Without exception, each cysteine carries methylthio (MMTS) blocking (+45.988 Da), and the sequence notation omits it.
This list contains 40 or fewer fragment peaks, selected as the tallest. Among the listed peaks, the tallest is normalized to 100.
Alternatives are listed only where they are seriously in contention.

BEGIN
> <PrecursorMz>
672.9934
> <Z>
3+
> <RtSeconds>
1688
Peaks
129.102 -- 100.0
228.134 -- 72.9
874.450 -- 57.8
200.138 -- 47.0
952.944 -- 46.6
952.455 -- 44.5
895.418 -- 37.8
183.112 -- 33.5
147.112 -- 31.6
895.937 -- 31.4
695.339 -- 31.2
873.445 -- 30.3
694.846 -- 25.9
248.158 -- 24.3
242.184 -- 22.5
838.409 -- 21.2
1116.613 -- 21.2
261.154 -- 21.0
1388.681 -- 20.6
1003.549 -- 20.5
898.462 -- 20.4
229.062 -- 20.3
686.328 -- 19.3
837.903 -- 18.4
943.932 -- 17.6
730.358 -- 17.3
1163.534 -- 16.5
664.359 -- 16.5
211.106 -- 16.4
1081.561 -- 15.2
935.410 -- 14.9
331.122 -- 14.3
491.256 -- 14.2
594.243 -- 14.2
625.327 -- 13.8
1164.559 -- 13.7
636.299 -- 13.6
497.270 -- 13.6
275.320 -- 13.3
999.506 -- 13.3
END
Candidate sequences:
1) LNDSQAPKAEAQQNNFNK: 0.99
Modifications: none; Elemental formula: C84H133N27O31; Mass error: -3.8 ppm; Intensity explained: 55%; Bond coverage: 9 of 17; Observed mass: 2015.958 Da; Order not shown by the fragments: S4-Q5, P7-K8, A9-Q13, N14-F16
Assigned peaks: {"y1": 147.11, "y2": 261.15, "y5": 636.30, "y10": 1163.53, "y12": 1388.68, "y12++": 694.85, "y13++": 730.36, "y15++": 837.90, "y16++": 895.42, "y17++": 952.46, "b2": 228.13, "y1-H2O": 129.10, "y12-NH3++": 686.33, "y17-NH3++": 943.93, "b2-NH3": 211.11, "a2": 200.14, "int DSQ": 331.12, "int PKAEA": 497.27, "int PKAEAQ": 625.33, "y15++ M+1": 838.41}

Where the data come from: The peptides come from proteins digested with trypsin. These are HCD spectra.